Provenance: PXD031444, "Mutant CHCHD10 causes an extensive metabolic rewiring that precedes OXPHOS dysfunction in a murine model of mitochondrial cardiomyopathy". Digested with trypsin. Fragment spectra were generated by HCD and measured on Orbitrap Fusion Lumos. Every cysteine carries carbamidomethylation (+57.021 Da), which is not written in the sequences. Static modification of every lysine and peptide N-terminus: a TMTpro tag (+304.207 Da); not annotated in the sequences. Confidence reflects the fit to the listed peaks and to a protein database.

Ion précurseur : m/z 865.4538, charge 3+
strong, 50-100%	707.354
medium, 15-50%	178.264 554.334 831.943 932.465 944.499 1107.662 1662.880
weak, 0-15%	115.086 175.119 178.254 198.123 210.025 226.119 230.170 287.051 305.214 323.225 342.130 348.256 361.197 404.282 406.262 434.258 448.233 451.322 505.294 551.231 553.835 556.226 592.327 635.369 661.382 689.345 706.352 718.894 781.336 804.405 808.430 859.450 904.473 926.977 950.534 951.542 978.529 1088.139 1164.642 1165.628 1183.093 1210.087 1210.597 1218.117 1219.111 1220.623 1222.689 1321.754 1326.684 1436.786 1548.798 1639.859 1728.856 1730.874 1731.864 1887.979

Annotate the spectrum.
175.12 [y1 +R]; 361.20 [y2 +W]; 448.23 [y3 +S]; 1107.66 [y7]; 554.33 [y7(2+)]; 1222.69 [y8 +D]; 1321.75 [y9 +V]; 661.38 [y9(2+)]; 1436.79 [y10 +D]; 718.89 [y10(2+)]; 1662.88 [y12 +PE]; 831.94 [y12(2+)]; 1887.98 [y14 +PQ]; 944.50 [y14(2+)]; 434.26 [b1 +E]; 505.29 [b2 +A]; 592.33 [b3 +S]; 707.35 [b4 +D]; 804.41 [b5 +P]; 932.47 [b6 +Q]; 1548.80 [y11-NH3]; 689.35 [b4-H2O]; 406.26 [a1]; 904.47 [a6]; 859.45 [prec-H2O(3+)]; 198.12 [int. PQ-CO]; 226.12 [int. PQ]; 342.13 [int. PED]; 556.23 [int. PEDVD]; 305.21 [cleaved tag]

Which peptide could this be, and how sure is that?
EASDPQPEDVDGGLKSWR
Probability: 99%
Other contenders: n/a

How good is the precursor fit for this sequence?
The m/z should be 865.4496 in theory, so the error is +4.9 ppm.

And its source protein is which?
F-actin-capping protein subunit alpha-1 (Capza1, P47753), residues 104 to 121.